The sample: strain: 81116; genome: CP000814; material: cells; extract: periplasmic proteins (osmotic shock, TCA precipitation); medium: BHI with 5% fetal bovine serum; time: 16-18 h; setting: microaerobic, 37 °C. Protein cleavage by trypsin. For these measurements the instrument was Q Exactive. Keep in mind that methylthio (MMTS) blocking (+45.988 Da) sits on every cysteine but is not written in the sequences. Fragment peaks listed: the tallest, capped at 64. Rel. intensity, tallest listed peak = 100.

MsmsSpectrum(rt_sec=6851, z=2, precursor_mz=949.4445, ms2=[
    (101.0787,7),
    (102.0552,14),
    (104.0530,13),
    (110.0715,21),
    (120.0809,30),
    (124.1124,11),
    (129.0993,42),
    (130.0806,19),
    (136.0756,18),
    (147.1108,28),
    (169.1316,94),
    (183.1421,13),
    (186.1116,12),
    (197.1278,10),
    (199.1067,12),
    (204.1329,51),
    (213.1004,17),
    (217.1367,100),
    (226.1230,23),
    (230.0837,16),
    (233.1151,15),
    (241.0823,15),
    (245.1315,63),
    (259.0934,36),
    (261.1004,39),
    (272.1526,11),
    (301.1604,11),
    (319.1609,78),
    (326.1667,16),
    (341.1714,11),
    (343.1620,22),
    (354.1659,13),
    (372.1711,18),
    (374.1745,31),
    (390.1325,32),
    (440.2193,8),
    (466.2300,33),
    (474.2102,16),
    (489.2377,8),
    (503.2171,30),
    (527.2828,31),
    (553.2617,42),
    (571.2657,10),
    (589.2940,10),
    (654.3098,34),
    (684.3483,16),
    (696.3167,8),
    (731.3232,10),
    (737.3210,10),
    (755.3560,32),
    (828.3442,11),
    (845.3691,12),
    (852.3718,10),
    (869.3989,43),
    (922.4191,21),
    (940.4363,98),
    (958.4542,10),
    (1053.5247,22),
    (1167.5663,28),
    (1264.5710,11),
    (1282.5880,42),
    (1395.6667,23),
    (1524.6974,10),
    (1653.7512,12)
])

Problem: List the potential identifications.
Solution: LMEELDNIANTTSFDGK, 99%

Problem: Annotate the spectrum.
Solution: [(102.06, "E immonium"), (104.05, "M immonium"), (120.08, "F immonium"), (147.11, "y1+"), (204.13, "y2+"), (217.14, "a2+"), (241.08, "int(EE-H2O)"), (245.13, "b2+"), (259.09, "int(EE)"), (319.16, "y3+"), (343.16, "int(LDN)"), (374.17, "b3+"), (390.13, "int(MEE)"), (466.23, "y4+"), (503.22, "b4+"), (553.26, "y5+"), (654.31, "y6+"), (731.32, "b6+"), (755.36, "y7+"), (828.34, "b7-NH3+"), (845.37, "b7+"), (852.37, "y8-NH3+"), (869.40, "y8+"), (922.42, "y9-H2O+"), (940.44, "y9+"), (958.45, "b8+"), (1053.52, "y10+"), (1167.57, "y11+"), (1264.57, "y12-H2O+"), (1282.59, "y12+"), (1395.67, "y13+"), (1653.75, "y15+")]

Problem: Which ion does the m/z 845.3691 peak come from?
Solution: The peak at m/z 845.3691 comes from b7+, that is, the first 7 residues (LMEELDN), charge 1+.